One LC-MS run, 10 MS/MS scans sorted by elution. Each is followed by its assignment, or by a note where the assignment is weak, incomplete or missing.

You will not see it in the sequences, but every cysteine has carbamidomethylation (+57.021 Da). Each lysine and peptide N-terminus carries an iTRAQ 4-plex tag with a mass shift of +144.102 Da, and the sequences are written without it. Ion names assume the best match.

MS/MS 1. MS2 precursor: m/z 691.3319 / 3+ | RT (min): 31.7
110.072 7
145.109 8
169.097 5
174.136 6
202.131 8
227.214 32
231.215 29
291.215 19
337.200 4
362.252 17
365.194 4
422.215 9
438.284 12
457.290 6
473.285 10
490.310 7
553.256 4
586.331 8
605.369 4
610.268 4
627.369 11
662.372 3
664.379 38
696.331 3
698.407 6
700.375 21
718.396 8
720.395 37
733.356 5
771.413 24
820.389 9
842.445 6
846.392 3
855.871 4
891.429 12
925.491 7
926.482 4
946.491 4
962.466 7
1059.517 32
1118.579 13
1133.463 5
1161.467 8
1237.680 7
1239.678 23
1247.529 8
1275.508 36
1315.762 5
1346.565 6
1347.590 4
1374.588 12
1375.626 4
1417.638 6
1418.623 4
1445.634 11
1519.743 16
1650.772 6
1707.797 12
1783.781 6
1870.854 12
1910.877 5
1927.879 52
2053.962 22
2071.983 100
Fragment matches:
imm(H)	110.072
whole tag	145.109
a1	174.136
b1	202.131
y1	291.215
a2	337.200
y2	362.252
b2	365.194
b3	422.215
y3-NH3	473.285
y3	490.310
b4	553.256
y4	627.369
y5	698.407
b16++	855.871
b11	1161.467
b12	1275.508
b13	1374.588
b14	1445.634
y14	1519.743
y15	1650.772
y16	1707.797
y17	1870.854
prec	2071.983
Possible sequences:
1. GYGMGASGEGQNVAHQAK, carrying a sodium ion in place of a proton (+21.982 Da) at an undetermined site [0.90]
Neutral mass: 2070.974 Da

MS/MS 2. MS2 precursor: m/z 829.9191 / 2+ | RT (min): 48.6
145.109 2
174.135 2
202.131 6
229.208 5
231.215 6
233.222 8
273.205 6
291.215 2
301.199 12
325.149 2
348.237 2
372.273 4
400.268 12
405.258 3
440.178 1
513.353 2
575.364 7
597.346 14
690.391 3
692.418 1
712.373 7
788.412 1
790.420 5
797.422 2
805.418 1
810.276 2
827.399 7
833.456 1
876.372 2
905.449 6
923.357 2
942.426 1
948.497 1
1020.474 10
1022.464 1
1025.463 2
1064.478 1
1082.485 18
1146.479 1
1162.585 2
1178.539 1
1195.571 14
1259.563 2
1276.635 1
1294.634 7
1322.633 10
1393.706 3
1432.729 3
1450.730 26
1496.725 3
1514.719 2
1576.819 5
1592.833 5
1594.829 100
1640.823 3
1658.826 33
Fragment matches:
whole tag	145.109
a1	174.135
b1	202.131
a2	273.205
y1	291.215
b2	301.199
y2	348.237
a3	372.273
b3	400.268
y3	405.258
b4	513.353
y5	575.364
y6	712.373
y7	827.399
y8	942.426
b9-CH4SO	1020.474
y9-CH4SO	1025.463
y10-CH4SO	1082.485
y10	1146.479
y11-CH4SO	1195.571
y11	1259.563
y12-CH4SO	1294.634
y13-CH4SO	1393.706
prec	1658.826
Possible sequences:
1. GVVLGM(ox)DDDGIGGK plus a sodium ion in place of a proton (+21.982 Da), site not determined [0.90]
Neutral mass: 1657.824 Da

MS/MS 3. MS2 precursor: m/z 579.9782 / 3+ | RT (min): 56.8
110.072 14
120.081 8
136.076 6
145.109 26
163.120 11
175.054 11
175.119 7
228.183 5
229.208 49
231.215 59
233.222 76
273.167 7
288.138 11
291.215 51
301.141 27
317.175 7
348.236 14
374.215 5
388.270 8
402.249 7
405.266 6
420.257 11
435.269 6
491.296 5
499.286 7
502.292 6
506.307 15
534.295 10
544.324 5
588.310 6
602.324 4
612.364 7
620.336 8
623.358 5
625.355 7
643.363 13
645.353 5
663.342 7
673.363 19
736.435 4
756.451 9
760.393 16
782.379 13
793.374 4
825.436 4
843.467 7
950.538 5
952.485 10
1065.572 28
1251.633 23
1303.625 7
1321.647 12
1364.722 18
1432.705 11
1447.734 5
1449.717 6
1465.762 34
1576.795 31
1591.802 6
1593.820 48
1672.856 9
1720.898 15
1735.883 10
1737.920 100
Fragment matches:
whole tag	145.109
b1	273.167
y1	291.215
b2	374.215
y2-H2O	402.249
y2	420.257
y3	534.295
b4	544.324
b5	673.363
y5	782.379
b7	843.467
y7	952.485
y8	1065.572
y10	1251.633
y11	1364.722
b12	1447.734
y12	1465.762
prec	1737.920
Possible sequences:
1. QTLGELGLPENEK plus a sodium ion in place of a proton (+21.982 Da), site not determined [0.90]
Neutral mass: 1736.913 Da

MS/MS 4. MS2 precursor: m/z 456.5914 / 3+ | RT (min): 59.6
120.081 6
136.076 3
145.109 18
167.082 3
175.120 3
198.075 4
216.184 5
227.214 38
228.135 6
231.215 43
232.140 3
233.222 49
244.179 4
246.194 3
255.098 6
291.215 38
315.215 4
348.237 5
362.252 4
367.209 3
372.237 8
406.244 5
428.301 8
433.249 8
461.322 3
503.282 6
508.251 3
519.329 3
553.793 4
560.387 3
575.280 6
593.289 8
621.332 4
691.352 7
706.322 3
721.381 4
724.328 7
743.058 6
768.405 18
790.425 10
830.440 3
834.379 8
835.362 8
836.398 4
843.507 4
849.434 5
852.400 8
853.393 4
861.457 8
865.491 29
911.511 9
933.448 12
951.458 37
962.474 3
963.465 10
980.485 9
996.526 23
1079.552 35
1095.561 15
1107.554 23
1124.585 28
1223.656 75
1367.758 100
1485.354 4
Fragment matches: none
Possible sequences: no confident match
Neutral mass: 1366.752 Da

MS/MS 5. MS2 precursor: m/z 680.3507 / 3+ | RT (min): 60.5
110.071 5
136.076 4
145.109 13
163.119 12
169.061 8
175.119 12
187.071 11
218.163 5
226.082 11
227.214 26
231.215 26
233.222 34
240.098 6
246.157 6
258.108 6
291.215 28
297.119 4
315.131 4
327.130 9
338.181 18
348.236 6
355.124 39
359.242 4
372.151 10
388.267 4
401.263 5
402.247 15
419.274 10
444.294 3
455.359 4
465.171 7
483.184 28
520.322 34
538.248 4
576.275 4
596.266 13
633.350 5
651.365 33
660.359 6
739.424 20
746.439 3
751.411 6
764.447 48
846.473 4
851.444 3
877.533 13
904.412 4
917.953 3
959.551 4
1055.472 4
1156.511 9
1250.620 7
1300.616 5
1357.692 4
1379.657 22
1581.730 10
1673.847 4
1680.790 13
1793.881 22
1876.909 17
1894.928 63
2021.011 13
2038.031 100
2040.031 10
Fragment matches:
imm(Y)	136.076
whole tag	145.109
y1	175.119
a1	218.163
b1	246.157
y2	338.181
b2	359.242
y4	739.424
b11	1300.616
y10	1379.657
y12	1581.730
y13	1680.790
y14	1793.881
Possible sequences:
1. TLVSDEGAVFDKEYR and a sodium ion in place of a proton (+21.982 Da), position not fixed by the fragments [0.90]
Neutral mass: 2038.030 Da

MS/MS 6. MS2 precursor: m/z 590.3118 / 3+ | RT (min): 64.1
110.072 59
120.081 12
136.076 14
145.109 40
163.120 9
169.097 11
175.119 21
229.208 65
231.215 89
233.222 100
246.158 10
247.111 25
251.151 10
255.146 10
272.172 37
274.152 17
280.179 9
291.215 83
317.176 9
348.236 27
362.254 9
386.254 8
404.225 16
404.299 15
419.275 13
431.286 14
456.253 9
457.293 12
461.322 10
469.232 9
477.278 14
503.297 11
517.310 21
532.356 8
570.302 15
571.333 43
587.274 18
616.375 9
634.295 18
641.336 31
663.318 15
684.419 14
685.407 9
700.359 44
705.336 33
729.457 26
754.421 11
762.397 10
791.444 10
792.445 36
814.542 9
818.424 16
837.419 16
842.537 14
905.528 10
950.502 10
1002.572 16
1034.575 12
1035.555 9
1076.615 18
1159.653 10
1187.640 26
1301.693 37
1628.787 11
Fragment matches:
imm(H)	110.072
whole tag	145.109
y1	175.119
y2-NH3	255.146
y2	272.172
b3-CH4SO	456.253
b4-CH4SO	570.302
y5	587.274
b4	634.295
b5-CH4SO	641.336
y6	700.359
b5	705.336
b6-CH4SO	754.421
b6	818.424
y7	837.419
y8	950.502
Possible sequences:
1. M(ox)IDNALLHLGEEPR with an M+1 precursor [0.99]
Bond coverage: 8 of 13
Neutral mass: 1767.914 Da (M+1 peak)
Order not shown by the fragments: M1-N4, G10-E12

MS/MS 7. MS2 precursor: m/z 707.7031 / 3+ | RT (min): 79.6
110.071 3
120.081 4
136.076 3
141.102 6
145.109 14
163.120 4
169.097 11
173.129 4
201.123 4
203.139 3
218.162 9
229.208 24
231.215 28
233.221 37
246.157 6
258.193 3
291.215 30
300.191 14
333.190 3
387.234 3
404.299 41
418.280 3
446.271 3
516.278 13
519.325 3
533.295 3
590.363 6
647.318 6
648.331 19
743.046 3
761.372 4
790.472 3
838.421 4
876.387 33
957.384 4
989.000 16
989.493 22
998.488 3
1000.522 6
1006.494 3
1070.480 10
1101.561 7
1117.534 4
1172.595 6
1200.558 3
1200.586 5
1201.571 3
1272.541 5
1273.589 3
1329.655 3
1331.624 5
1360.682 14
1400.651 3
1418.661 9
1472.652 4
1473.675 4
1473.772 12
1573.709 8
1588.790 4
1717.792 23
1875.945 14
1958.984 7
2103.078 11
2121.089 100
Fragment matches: none
Possible sequences: unassigned
Neutral mass: 2120.087 Da

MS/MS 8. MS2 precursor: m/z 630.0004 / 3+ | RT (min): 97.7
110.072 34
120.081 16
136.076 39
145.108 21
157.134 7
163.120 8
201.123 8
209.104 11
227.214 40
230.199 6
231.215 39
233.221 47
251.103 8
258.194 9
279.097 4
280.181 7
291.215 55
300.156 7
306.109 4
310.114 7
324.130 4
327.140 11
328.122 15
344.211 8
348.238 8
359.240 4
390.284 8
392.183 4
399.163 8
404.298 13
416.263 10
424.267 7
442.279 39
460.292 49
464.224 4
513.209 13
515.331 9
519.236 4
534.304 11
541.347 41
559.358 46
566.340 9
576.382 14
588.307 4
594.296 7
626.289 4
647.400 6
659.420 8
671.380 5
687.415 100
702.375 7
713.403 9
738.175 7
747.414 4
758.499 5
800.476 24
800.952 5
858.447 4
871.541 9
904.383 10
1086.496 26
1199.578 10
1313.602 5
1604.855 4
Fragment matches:
imm(H)	110.072
imm(Y)	136.076
whole tag	145.108
int(TV)	201.123
int(AH)	209.104
a1	230.199
int(DY-CO)	251.103
b1	258.194
int(DY)	279.097
int(AID)	300.156
y3-H2O	310.114
int(AHN(deam))	324.130
y3	328.122
b2	359.240
int(IDY)	392.183
y4	399.163
b3-H2O	442.279
b3	460.292
y5	513.209
b4-H2O	541.347
b4	559.358
y6	626.289
a5	659.420
b5	687.415
b7	871.541
y8	904.383
Possible sequences:
1. ITTVQLAIDYINAHN(deam)G [0.95]
Bond coverage: 11 of 15
Neutral mass: 1886.979 Da
Order not shown by the fragments: L6-A7, D9-Y10, H14-G16

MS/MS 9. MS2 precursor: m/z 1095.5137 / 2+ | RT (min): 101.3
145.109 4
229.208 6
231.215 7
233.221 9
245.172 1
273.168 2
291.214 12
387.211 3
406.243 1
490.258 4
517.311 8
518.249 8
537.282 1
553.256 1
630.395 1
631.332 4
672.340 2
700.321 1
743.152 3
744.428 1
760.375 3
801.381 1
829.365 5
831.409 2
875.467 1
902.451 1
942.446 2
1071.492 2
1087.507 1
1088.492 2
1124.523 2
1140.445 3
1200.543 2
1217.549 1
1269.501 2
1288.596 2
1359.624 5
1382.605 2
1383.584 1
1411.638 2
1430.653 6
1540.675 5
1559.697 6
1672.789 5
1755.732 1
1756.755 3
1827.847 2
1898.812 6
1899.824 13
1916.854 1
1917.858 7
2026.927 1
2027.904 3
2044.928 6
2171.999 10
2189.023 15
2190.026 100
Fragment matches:
whole tag	145.109
a1	245.172
b1	273.168
y1	291.214
b2	387.211
y2	406.243
a3	490.258
b3	518.249
y3	537.282
b4	631.332
b5	760.375
y5	801.381
b6	831.409
b7	902.451
y8-NH3	1071.492
y8	1088.492
y9-NH3	1200.543
y9	1217.549
y10	1288.596
y11	1359.624
y12	1430.653
b13	1540.675
y13	1559.697
y14	1672.789
b16	1899.824
y16	1917.858
prec	2190.026
Possible sequences:
1. QNMIEAAAEASEELMDK + a sodium ion in place of a proton (+21.982 Da) (site open) [0.90]
Neutral mass: 2189.013 Da

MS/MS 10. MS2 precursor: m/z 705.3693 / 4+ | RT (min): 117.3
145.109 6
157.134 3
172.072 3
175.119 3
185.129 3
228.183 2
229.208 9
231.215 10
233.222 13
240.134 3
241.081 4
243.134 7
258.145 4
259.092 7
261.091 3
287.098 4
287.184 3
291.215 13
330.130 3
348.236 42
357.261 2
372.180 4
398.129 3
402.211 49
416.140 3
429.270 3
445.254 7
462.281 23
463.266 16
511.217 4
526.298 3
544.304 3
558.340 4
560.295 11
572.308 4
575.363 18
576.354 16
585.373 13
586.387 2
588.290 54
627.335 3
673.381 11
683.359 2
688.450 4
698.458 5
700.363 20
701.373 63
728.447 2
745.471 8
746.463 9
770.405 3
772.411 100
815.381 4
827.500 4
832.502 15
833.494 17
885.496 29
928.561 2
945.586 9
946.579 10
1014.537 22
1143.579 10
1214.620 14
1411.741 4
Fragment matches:
whole tag	145.109
int(IA-CO)	157.134
int(GN)	172.072
int(IA)	185.129
int(LSG-H2O)	240.134
int(EE-H2O)	241.081
int(LE)	243.134
int(LSG)	258.145
int(EE)	259.092
int(ME)	261.091
int(N(deam)GN)	287.098
b2	287.184
y1	291.215
int(EEA)	330.130
y2	348.236
int(LEE)	372.180
b3	402.211
int(EN(deam)GN)	416.140
y3-NH3	445.254
y3	462.281
y4-NH3	558.340
a4	560.295
y4	575.363
b4	588.290
a5	673.381
b5-H2O	683.359
y5	688.450
b5	701.373
y6-NH3	728.447
y6	745.471
b6	772.411
y7	832.502
b7	885.496
y8-NH3	928.561
y8	945.586
b8	1014.537
b9	1143.579
b10	1214.620
Possible sequences:
1. AADWIALEEAMEN(deam)GNILSGIINGK [0.75]
2. AADWIALEEAMENGN(deam)ILSGIINGK [0.10]
3. another sequence or form [0.15]
Neutral mass: 2817.448 Da

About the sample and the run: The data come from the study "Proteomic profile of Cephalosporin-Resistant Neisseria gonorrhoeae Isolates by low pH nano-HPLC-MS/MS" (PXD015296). Source species: Neisseria gonorrhoeae. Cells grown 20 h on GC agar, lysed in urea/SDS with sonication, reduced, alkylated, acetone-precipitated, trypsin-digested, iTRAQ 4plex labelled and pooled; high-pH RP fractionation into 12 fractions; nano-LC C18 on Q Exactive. Experimental condition: material: cells; medium: GC agar; time: 20 h growth; extract: whole-cell lysate, tryptic peptides; itraq channels: reference strain ATCC 49226 (114) and three cephalosporin-resistant clinical isolates (115, 116, 117). Digestion enzyme: trypsin. The instrument in this experiment was Q Exactive.